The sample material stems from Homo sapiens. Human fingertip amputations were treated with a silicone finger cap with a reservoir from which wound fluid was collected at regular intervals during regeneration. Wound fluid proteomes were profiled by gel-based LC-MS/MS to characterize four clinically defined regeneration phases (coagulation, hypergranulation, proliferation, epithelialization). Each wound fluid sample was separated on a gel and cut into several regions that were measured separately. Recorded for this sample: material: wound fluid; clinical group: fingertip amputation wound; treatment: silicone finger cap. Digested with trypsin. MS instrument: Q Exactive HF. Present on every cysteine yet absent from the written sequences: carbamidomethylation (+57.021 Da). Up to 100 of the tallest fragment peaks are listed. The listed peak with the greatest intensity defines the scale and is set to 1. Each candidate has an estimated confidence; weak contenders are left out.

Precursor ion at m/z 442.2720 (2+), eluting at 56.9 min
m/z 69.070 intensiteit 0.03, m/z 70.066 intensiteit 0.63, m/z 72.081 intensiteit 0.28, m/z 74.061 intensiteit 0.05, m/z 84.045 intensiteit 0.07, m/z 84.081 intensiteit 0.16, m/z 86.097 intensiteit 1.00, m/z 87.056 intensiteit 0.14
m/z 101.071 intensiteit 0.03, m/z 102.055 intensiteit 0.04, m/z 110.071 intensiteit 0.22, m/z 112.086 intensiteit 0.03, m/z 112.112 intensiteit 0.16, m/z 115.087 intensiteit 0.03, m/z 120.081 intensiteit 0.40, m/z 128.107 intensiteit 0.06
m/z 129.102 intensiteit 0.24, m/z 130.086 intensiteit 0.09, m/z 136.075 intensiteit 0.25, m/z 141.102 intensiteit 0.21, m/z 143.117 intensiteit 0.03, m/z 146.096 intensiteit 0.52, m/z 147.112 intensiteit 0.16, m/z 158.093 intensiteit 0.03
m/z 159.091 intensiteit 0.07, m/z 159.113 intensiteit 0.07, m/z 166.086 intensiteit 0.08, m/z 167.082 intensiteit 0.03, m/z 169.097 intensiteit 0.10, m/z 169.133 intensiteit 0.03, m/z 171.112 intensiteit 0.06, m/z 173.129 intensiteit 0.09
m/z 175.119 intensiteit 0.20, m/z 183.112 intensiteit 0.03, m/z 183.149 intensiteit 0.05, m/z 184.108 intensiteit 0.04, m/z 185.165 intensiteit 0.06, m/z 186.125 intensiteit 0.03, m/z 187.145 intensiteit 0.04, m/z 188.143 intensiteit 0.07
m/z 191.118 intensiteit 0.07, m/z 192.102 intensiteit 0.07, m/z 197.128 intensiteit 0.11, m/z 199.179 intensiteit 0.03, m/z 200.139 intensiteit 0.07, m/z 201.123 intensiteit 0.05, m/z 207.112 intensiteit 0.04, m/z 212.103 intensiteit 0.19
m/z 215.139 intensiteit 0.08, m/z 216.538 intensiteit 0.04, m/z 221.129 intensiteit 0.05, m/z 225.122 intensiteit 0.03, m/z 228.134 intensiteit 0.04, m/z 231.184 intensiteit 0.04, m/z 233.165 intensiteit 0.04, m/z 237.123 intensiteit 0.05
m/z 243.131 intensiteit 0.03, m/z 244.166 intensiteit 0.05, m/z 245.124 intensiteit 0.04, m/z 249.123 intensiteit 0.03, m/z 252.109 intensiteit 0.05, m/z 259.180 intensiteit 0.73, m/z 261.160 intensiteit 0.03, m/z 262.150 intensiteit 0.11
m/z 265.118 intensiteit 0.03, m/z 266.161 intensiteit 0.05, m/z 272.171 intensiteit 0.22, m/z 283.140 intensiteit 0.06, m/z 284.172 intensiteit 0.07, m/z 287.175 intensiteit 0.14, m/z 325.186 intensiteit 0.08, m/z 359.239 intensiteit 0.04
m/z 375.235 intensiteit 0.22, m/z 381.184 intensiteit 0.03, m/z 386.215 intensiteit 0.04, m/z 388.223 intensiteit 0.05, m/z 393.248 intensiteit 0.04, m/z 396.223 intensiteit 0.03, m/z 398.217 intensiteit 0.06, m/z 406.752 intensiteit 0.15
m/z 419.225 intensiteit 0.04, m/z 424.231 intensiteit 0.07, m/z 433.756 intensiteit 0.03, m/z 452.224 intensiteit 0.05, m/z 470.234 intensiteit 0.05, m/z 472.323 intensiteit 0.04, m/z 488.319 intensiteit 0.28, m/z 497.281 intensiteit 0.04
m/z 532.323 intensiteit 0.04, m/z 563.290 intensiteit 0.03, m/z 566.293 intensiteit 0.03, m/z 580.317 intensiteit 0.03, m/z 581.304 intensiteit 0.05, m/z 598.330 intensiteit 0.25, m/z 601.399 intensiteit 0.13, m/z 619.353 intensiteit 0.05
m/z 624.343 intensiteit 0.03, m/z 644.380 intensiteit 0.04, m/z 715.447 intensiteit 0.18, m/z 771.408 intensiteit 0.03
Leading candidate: (+26.02)-GLQALSLR
Confidence in the match: about even
Neutral mass: 882.529 Da
Interpreted peaks: {"b1": 84.045, "imm L/I": 86.097, "imm Q": 101.071, "imm R-NH3": 112.086, "y1-NH3": 158.093, "a2": 169.133, "y1": 175.119, "b2": 197.128, "b3": 325.186, "y3": 375.235, "b4": 396.223, "precursor-NH3++": 433.756, "y4": 488.319}